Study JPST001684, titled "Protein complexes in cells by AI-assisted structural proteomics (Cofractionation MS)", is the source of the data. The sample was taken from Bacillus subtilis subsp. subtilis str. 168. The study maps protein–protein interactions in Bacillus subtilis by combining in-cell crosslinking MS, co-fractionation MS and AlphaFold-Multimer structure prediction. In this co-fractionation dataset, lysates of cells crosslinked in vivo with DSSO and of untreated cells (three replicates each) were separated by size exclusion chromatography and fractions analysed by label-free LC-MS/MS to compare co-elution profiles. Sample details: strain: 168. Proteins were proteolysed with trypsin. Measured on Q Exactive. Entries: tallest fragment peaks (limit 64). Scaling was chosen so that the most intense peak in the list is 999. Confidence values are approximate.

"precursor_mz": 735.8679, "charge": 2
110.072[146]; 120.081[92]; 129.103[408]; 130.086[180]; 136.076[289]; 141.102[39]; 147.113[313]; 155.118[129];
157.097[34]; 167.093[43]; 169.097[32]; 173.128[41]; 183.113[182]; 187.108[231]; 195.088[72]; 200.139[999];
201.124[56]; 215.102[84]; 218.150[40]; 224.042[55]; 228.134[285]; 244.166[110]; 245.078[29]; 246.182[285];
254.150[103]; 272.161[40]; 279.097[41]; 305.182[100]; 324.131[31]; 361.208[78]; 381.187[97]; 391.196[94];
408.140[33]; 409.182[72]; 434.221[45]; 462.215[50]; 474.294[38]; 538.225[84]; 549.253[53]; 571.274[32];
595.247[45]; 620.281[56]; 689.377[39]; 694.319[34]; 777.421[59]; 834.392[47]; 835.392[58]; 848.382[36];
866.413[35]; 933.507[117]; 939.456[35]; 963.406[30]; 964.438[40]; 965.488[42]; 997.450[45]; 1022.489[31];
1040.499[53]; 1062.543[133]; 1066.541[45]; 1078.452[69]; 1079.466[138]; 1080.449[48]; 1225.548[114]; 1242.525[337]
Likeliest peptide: VDGHEGVTAMIDVK - 99%
Elemental formula: C62H103N17O22S
Monoisotopic mass: 1469.7184 Da
Protein match: Uncharacterized HTH-type transcriptional regulator YugG (yugG, O05236)
Organism: Bacillus subtilis
Measured neutral mass: 1469.721 Da
Stretches of unproven order: V1-D2, G3-H4, T8-A9
Peak assignments: 147.113 y1, 246.182 y2, 361.208 y3, 474.294 y4, 777.421 y7, 933.507 y9, 1062.543 y10, 215.102 b2, 409.182 b4, 538.225 b5, 595.247 b6, 694.319 b7, 866.413 b9, 997.450 b10, 1225.548 b12, 129.103 y1-H2O, 130.086 y1-NH3, 848.382 b9-H2O, 187.108 a2, 381.187 a4, 254.150 internal VTA-H2O, 272.161 internal VTA, 324.131 internal GHE, 110.072 Imm-H